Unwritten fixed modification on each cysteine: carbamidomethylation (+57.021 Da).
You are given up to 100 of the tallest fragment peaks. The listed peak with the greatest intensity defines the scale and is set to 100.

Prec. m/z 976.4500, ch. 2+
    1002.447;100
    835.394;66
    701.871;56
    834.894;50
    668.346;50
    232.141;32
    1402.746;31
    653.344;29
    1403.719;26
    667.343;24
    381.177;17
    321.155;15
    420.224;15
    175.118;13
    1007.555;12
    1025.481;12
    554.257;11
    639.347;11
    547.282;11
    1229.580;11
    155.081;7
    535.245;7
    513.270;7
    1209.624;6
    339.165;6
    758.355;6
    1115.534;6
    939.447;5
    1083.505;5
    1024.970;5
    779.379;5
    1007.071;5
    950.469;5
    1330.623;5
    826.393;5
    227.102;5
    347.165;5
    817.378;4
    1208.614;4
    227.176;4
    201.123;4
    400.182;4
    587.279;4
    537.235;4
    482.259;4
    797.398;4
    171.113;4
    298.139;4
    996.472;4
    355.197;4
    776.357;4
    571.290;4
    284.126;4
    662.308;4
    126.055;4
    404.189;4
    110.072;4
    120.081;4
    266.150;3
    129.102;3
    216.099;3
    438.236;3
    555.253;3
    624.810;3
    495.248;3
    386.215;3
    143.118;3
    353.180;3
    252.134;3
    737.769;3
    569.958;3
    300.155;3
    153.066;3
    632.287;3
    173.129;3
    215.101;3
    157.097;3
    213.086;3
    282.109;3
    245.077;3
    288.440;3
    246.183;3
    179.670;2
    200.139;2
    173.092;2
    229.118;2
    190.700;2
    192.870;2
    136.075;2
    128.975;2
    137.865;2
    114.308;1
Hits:
1) PGEPGPSTNIPENDTVDGR, probability 0.99
Mods: none; Molecular formula: C80H126N24O33; Monoisotopic mass: 1950.8919 Da; Mass error: -3.3 ppm; From protein: Protein TFG (TFG, Q92734); Taxon: Homo sapiens; Observed mass: 1950.885 Da
Peaks accounted for:
mz,ion
155.081,b2
175.118,y1
232.141,y2
252.134,internal-PGP
284.126,b3
339.165,internal-PGPS
347.165,y3
353.180,a4
381.177,b4
400.182,internal-PSTN
513.270,internal-PSTNI
535.245,b6
547.282,y5
554.257,internal-PGPSTN
662.308,y6
776.357,y7
834.894,y16++
835.394,y16++ isotope
950.469,b10
1002.447,y9
1115.534,y10
1229.580,y11
1330.623,y12

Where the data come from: Biological source: Homo sapiens. Fragment ions were generated by HCD.